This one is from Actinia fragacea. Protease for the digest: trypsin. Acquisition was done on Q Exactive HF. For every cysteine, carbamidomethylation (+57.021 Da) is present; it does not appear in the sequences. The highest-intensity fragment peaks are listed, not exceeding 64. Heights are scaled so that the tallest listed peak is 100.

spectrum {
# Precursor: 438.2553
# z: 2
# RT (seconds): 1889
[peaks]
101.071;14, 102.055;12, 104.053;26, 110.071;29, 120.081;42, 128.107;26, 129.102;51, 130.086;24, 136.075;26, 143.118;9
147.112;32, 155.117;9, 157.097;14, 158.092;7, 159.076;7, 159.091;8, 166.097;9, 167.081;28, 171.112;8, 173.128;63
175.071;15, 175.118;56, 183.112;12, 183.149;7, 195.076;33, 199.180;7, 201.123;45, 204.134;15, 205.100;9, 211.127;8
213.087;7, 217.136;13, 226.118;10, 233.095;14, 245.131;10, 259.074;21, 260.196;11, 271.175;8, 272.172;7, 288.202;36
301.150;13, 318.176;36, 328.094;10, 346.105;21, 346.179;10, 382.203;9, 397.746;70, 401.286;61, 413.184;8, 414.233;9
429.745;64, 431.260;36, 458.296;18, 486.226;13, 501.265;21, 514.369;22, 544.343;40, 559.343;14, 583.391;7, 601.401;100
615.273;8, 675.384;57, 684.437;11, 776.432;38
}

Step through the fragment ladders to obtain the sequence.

The neutral mass is 874.496 Da for the 2+ precursor at m/z 438.2553.

y ladder, read from the C-terminal end, beginning with water plus a proton (19.018):
y1 147.112: +128.094 = K
y2 204.134: +57.022 = G
y3 318.176: +114.042 = N
y4 431.260: +113.084 = L/I
y5 544.343: +113.083 = L/I
y6 675.384: +131.041 = M
y7 776.432: +101.048 = T
Gap between the last y ion and the whole peptide (MH+): 99.07 = V

Spectrum assigned to VTMLLNGK (calc. 874.495 Da). Caveat: nothing in these steps tells L from I.

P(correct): 0.99
Ions assigned: {"104.053": "imm(M)", "129.102": "y1-H2O", "130.086": "y1-NH3", "147.112": "y1", "173.128": "a2", "183.112": "b2-H2O", "201.123": "b2", "204.134": "y2", "301.150": "y3-NH3", "318.176": "y3", "346.179": "internal-TML", "414.233": "y4-NH3", "431.260": "y4", "544.343": "y5", "675.384": "y6", "776.432": "y7"}